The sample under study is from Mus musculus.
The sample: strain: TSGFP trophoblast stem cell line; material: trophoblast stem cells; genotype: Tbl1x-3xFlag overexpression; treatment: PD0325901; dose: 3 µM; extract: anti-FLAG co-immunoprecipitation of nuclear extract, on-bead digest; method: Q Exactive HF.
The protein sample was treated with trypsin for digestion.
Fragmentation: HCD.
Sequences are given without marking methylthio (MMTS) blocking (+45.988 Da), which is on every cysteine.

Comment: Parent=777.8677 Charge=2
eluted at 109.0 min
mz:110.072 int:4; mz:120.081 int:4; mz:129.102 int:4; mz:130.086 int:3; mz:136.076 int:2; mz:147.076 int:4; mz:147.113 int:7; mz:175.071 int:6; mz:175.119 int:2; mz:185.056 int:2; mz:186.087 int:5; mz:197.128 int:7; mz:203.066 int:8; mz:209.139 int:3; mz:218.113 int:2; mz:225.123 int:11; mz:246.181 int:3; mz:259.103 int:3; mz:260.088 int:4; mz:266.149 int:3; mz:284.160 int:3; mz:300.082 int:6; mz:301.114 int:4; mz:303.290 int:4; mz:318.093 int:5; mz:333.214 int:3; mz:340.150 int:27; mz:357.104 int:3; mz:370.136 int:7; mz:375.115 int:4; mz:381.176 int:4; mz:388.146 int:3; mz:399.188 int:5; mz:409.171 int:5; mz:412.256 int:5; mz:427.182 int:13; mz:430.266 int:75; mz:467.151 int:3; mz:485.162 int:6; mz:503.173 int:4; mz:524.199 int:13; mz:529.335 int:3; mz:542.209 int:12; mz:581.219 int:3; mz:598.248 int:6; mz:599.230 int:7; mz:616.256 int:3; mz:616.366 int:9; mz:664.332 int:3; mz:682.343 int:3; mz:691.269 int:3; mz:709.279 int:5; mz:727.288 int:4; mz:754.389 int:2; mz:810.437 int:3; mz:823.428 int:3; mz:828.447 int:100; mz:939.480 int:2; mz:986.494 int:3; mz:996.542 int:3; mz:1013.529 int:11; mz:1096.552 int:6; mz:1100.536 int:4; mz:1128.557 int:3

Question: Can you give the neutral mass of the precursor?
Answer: First m/z − 1.00728, then × 2: 1553.721 Da.

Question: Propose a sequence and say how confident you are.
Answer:
  [-17.0265]-QLDSDGQPDSVPSVK (99%)

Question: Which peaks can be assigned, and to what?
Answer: 147.113: y(1) | 246.181: y(2) | 333.214: y(3) | 430.266: y(4) | 529.335: y(5) | 616.366: y(6) | 828.447: y(8) | 1013.529: y(10) | 1128.557: y(11) | 225.123: b(2) | 340.150: b(3) | 427.182: b(4) | 542.209: b(5) | 599.230: b(6) | 727.288: b(7) | 129.102: y(1)-H2O | 130.086: y(1)-NH3 | 412.256: y(4)-H2O | 810.437: y(8)-H2O | 939.480: y(9)-NH3 | 409.171: b(4)-H2O | 524.199: b(5)-H2O | 581.219: b(6)-H2O | 709.279: b(7)-H2O | 197.128: a(2) | 399.188: a(4) | 175.071: DS-CO internal | 185.056: DS-H2O internal | 186.087: GQ internal | 203.066: DS internal | 260.088: SDG internal | 266.149: SVP-H2O internal | 284.160: SVP internal | 300.082: DSD-H2O internal | 301.114: DGQ internal | 318.093: DSD internal | 375.115: DSDG internal | 388.146: SDGQ internal

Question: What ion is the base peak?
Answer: m/z 828.447: y(8), the last 8 residues (PDSVPSVK), charge 1+.

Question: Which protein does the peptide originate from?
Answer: BEN domain-containing protein 3 (Bend3, Q6PAL0), residues 57 to 71.